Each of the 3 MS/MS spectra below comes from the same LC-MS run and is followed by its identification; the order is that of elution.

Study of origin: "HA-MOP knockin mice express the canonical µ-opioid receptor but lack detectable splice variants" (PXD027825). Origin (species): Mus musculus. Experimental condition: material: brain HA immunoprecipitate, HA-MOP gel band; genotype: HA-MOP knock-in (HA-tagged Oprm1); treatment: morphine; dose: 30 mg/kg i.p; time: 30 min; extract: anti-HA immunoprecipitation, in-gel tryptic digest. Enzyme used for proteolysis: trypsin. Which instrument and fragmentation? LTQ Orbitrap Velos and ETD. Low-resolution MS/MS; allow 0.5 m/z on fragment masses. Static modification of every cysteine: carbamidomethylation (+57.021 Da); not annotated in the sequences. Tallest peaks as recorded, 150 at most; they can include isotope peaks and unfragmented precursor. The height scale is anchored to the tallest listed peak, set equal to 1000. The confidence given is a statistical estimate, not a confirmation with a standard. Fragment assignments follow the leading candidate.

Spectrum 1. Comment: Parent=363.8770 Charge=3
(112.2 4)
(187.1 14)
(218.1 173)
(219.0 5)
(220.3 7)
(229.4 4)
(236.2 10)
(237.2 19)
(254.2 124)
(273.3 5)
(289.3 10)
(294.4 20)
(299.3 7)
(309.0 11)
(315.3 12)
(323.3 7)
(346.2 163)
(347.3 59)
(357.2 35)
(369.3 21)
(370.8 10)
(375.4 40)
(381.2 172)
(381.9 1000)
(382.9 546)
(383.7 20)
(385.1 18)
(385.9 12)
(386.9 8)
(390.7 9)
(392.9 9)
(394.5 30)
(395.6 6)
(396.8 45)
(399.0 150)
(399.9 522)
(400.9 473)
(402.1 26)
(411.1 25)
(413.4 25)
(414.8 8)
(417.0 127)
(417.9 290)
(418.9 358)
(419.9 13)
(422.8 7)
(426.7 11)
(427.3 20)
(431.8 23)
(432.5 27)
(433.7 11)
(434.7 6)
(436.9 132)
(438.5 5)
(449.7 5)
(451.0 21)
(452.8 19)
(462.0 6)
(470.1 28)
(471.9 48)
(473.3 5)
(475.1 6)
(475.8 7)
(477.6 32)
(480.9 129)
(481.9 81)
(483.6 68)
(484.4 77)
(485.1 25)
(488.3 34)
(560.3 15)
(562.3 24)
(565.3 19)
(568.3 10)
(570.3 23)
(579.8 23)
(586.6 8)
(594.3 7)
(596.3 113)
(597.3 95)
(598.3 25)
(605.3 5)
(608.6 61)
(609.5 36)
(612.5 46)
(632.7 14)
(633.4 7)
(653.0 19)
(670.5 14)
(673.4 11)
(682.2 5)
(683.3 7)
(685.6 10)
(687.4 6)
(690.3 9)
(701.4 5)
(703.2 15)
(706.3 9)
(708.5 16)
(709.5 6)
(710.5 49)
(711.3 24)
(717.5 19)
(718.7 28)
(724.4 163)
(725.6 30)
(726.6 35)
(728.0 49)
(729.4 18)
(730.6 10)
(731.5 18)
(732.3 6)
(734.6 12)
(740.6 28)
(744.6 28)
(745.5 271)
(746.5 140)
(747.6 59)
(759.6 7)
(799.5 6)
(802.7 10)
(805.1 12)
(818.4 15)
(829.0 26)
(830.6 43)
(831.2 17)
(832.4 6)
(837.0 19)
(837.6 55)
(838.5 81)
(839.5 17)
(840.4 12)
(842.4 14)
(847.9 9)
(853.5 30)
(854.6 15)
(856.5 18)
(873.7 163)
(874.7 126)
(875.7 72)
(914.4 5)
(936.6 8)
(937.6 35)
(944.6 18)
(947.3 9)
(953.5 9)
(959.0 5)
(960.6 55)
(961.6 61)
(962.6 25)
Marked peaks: z2 = 218.1, z3 = 346.2, z5 = 596.3, z6 = 724.4, z7 = 837.6, c2 = 254.2, c6 = 745.5, c7 = 873.7, c8^2 = 480.9
Candidates:
  HVLQIHQSK (confidence 0.99)

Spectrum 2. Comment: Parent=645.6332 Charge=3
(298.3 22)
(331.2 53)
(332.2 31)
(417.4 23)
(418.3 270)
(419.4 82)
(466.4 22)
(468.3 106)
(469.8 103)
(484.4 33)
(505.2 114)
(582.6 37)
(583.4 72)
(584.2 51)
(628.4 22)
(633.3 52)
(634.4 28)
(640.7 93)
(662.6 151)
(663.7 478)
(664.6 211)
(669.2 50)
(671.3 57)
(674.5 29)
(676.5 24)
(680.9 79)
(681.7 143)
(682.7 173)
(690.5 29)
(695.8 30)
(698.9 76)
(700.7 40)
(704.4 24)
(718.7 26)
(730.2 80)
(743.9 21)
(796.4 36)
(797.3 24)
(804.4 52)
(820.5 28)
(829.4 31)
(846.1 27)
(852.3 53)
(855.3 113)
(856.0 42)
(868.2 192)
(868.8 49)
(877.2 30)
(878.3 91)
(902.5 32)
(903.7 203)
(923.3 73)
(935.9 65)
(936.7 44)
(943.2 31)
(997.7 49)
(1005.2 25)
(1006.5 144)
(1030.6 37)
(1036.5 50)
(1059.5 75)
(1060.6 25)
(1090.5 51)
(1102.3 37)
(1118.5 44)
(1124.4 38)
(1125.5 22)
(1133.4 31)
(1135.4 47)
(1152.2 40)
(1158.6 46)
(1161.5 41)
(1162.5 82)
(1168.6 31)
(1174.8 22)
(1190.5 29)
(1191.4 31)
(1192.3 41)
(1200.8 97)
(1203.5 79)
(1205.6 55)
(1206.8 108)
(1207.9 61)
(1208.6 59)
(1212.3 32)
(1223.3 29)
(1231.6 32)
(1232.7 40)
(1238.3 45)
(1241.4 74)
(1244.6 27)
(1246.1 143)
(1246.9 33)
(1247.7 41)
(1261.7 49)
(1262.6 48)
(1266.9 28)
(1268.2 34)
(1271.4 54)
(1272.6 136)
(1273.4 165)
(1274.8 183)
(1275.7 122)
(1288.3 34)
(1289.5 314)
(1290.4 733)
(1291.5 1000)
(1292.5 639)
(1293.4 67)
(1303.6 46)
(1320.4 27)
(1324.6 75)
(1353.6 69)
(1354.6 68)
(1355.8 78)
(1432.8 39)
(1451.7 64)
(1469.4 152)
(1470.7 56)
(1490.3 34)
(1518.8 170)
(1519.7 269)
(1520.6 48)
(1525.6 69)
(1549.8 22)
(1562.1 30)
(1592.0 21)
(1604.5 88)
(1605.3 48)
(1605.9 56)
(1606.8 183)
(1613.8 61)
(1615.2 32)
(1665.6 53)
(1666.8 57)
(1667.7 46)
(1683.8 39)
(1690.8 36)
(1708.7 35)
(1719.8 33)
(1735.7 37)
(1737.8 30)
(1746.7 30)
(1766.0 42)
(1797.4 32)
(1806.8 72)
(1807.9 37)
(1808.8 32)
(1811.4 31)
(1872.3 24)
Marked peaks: z4 = 468.3, z11 = 1303.6, z13 = 1518.8, c3 = 418.3, c4 = 505.2, c6 = 690.5, c10 = 1206.8, c14^2 = 868.2, c15^2 = 903.7
Candidates:
  RPFSQGLQQM(ox)M(ox)DHEAK (confidence 0.90)

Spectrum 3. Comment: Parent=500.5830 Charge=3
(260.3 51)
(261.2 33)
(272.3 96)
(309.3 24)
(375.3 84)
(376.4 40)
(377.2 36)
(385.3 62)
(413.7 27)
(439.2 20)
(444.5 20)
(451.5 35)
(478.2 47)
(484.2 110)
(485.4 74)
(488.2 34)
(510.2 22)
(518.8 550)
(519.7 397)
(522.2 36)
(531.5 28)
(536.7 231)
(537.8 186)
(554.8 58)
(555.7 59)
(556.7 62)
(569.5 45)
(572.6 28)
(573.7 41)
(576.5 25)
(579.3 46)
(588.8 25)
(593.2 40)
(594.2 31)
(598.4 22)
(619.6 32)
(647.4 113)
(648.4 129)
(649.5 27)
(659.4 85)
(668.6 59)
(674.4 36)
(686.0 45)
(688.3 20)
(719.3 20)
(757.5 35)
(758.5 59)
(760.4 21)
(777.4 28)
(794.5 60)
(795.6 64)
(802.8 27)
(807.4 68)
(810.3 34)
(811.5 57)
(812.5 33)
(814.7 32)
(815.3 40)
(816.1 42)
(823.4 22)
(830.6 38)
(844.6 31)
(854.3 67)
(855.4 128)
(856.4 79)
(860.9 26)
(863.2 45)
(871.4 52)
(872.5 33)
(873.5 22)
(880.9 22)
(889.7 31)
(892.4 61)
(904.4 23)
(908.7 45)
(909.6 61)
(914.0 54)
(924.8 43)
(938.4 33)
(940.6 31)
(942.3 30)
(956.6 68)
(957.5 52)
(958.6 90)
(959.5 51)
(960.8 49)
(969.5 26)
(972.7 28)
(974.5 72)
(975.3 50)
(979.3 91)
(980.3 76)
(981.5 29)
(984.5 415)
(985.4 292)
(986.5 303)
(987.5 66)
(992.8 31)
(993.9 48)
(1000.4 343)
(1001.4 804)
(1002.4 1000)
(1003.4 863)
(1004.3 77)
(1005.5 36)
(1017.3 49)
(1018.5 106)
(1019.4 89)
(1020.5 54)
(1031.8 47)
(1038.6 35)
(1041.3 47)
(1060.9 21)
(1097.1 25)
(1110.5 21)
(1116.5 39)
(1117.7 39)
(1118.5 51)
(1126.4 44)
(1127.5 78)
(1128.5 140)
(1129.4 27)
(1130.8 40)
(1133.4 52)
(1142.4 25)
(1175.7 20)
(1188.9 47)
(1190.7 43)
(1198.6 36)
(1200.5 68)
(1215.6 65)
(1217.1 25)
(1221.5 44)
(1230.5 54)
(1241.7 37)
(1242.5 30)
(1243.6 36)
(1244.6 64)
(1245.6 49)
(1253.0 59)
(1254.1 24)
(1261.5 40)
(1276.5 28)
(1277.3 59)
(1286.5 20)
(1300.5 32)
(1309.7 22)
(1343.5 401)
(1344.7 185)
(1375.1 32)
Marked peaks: z2 = 272.3, z4 = 484.2, z5 = 647.4, z8 = 979.3, c3 = 375.3
Candidates:
  KNDM(ox)ANM(ox)YVLLR (confidence 0.90)